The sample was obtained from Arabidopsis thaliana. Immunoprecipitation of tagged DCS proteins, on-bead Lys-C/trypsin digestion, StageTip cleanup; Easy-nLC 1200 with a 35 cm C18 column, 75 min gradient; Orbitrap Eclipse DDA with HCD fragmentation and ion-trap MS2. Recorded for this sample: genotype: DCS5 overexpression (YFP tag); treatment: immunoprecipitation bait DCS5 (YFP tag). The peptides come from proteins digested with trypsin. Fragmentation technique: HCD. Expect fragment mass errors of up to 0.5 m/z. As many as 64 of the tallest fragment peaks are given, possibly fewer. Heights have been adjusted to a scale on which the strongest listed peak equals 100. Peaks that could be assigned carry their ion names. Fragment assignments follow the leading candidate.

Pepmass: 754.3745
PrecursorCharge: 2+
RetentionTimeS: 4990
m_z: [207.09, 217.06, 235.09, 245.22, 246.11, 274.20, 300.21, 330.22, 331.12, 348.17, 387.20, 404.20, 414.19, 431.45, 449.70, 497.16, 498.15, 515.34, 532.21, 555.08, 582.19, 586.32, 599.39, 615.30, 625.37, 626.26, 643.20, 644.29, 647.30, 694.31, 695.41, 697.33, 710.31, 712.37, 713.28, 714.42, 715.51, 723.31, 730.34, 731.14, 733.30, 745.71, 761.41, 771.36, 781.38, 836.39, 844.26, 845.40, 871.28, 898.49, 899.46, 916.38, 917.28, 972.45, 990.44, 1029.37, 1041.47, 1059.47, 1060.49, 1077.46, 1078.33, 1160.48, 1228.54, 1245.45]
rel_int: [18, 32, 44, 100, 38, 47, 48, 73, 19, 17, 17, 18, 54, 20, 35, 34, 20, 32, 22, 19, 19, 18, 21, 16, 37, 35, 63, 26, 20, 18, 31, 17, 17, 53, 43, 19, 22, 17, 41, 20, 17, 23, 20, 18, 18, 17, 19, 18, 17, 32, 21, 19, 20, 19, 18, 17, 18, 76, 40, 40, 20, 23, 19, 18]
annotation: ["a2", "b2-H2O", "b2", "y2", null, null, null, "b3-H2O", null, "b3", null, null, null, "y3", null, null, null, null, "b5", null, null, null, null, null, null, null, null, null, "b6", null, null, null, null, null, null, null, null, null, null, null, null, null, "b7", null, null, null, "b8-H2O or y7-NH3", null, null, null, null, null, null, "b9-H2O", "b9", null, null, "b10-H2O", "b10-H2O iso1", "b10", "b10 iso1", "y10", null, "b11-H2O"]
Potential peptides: {"FSLPSDNTQSWLL": "secure"}
Chemical formula: C69H102N16O22 | Calculated mass: 1506.7355 Da | Error: -0.7 ppm | Share of listed intensity explained: 35% | Precursor neutral mass: 1506.734 Da | Specificity: one end was not made by the enzyme